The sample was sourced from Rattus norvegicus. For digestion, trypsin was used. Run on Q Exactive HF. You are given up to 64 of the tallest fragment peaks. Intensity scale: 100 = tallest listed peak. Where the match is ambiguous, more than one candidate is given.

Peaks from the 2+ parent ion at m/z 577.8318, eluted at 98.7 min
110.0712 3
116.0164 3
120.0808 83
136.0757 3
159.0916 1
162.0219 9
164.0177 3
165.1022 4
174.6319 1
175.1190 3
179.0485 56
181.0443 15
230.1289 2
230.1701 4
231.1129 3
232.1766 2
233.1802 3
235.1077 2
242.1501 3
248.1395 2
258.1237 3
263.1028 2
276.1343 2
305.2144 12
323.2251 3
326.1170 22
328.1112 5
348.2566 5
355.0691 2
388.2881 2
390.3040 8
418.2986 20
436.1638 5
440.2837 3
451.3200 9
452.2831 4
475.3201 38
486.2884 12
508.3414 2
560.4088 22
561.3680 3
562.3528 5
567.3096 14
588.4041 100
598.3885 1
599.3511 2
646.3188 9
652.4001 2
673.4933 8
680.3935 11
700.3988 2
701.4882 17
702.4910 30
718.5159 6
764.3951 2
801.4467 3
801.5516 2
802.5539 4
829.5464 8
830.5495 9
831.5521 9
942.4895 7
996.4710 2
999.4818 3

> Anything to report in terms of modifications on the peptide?
Yes. What should be reported: a TMTpro tag on the N-terminus and carbamidomethylation on C7.

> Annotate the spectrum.
120.08 imm. F, 179.05 y1, 242.15 int IQ, 248.14 int QF-CO, 276.13 int QF, 305.21 intact tag, 326.12 y2, 390.30 a1, 418.30 b1, 436.16 y3-H2O, 475.32 b2, 560.41 a3, 588.40 b3, 673.49 a4, 701.49 b4, 801.55 a5, 829.55 b5

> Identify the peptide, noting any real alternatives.
[TMTpro]-IGLIQFC[Carbamidomethyl]
Estimated confidence: almost certain, 98%

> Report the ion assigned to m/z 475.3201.
Ion: b2. m/z: 475.3201. Corresponds to the first 2 residues (IG), charge 1+.

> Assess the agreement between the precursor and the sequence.
Against the calculated m/z of 577.8318, the error is 0.0 ppm.

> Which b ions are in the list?
b1, b2, b3, b4 and b5.

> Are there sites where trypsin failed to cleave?
Missed cleavages: none.